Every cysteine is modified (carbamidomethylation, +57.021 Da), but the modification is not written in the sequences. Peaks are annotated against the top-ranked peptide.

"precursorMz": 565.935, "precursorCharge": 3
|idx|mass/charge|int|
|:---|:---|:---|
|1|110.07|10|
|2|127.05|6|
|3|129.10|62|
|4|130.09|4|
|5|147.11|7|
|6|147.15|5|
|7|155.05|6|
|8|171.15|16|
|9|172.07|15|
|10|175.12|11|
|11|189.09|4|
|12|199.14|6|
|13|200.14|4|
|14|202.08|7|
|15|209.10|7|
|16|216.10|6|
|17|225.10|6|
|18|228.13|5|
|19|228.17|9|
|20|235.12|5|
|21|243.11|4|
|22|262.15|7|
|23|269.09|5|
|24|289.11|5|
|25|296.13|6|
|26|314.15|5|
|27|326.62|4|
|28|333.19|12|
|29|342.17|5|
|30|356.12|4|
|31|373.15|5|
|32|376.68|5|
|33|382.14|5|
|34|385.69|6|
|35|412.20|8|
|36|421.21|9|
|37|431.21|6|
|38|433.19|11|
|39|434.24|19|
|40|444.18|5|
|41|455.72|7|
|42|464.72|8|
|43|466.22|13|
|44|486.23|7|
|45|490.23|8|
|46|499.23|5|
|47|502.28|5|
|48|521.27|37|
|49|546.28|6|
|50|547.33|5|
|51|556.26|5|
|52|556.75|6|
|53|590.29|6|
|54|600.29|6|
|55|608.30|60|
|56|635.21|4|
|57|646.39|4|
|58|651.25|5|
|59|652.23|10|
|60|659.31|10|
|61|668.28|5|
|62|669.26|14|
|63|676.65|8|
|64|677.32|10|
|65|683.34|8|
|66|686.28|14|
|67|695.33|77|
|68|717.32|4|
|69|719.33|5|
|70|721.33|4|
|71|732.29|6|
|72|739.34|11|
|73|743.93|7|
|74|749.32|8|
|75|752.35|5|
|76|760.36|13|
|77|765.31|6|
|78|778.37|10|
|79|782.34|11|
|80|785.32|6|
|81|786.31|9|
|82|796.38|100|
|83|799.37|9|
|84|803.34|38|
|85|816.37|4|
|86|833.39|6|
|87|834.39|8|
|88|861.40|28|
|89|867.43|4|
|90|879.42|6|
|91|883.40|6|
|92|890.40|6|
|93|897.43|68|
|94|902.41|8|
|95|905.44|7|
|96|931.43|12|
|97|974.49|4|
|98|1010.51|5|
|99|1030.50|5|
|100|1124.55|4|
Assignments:
175.12 → y1 +R
262.15 → y2 +S
333.19 → y3 +A
434.24 → y4 +T
521.27 → y5 +S
608.30 → y6 +S
695.33 → y7 +S
796.38 → y8 +T
897.43 → y9 +T
1010.51 → y10 +L
1124.55 → y11 +N
172.07 → b2 +GN
373.15 → b4 +NS
444.18 → b5 +A
686.28 → b7 +QN
799.37 → b8 +L
590.29 → y6-H2O
677.32 → y7-H2O
778.37 → y8-H2O
879.42 → y9-H2O
155.05 → b2-NH3
269.09 → b3-NH3
356.12 → b4-NH3
668.28 → b7-H2O
669.26 → b7-NH3
782.34 → b8-NH3
883.40 → b9-NH3
189.09 → internal TS
200.14 → internal NL-CO
202.08 → internal NS
228.13 → internal NL
243.11 → internal QN
314.15 → internal AQN
Plausible peptides:
  GNNSAQNLTTSSSTASR, probability 99%
PTMs: none | Backbone bonds with an ion: 14 of 16 | Protein match: Activator of SKN7 protein 10 (ASK10, P48361) | Location: 1067-1083 | Organism: Saccharomyces cerevisiae | Measured neutral mass: 1694.783 Da

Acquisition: Organism: Saccharomyces cerevisiae. Sample details: material: recombinant full-length Sgo1 with condensin holo-complex; treatment: BS3 crosslinking; extract: gel band, GluC then trypsin digest. Digestion of the proteins employed trypsin. The mass spectrometer used for acquisition was Orbitrap Fusion Lumos.